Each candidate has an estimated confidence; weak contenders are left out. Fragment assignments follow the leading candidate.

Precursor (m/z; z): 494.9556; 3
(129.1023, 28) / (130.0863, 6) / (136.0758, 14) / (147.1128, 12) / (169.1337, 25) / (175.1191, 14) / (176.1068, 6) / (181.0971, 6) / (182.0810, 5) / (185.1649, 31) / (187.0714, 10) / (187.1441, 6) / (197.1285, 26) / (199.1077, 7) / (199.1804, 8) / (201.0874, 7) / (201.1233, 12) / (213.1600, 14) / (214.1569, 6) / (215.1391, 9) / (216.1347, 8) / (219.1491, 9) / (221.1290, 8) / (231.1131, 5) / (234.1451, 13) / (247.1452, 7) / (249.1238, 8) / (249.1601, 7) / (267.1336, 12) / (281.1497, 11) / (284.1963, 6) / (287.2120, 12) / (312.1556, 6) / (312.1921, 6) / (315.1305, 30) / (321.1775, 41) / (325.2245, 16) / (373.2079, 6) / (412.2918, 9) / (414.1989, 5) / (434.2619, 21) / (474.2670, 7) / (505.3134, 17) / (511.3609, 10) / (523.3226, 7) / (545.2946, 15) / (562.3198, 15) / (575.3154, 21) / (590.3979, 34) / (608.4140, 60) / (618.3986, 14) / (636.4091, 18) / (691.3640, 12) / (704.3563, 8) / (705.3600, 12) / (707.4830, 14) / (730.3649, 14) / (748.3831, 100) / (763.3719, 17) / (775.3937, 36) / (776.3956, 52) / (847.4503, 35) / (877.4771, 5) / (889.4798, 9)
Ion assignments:
748.3831 y7
608.4140 a6
321.1775 y3
847.4503 y8
185.1649 int. IV-CO
315.1305 int. GEQ
129.1023 y1-H2O
197.1285 b2
169.1337 a2
434.2619 y4
636.4091 b6
505.3134 b5-H2O
325.2245 b3
562.3198 y5
545.2946 y5-NH3
213.1600 int. IV
618.3986 b6-H2O
234.1451 y2
147.1128 y1
691.3640 y6
201.1233 int. IS
187.0714 int. GE
215.1391 int. TI
216.1347 y2-H2O
523.3226 b5
199.1077 int. PT
187.1441 int. TI-CO
312.1921 int. PTI
181.0971 int. PT-H2O
130.0863 y1-NH3
414.1989 int. VGEQ
Candidate sequences: {"PVKPTIVGEQISSK": "99%"}
Mods: none
Theoretical neutral mass: 1481.8453 Da
Error: -0.3 ppm
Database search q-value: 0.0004
Protein: tRNA (guanine(27)-N(2))-dimethyltransferase (Trmt1l, A2RSY6)
Protein positions: 163-176
Organism: Mus musculus
Observed mass: 1481.845 Da
Residues whose order the peaks leave open: P1-V2, P4-T5

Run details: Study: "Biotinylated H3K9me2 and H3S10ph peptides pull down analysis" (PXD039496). The sample analysed here came from Mus musculus. The sample: strain: EGFP-SSC cell line; material: spermatogonial stem cell lysate; time: 48 h differentiation co-culture; extract: biotin-streptavidin peptide pull-down, on-bead digest. Cleavage enzyme: trypsin. Instrument | Orbitrap Fusion Lumos. The software merged each recognised isotope cluster into one peak at charge 1.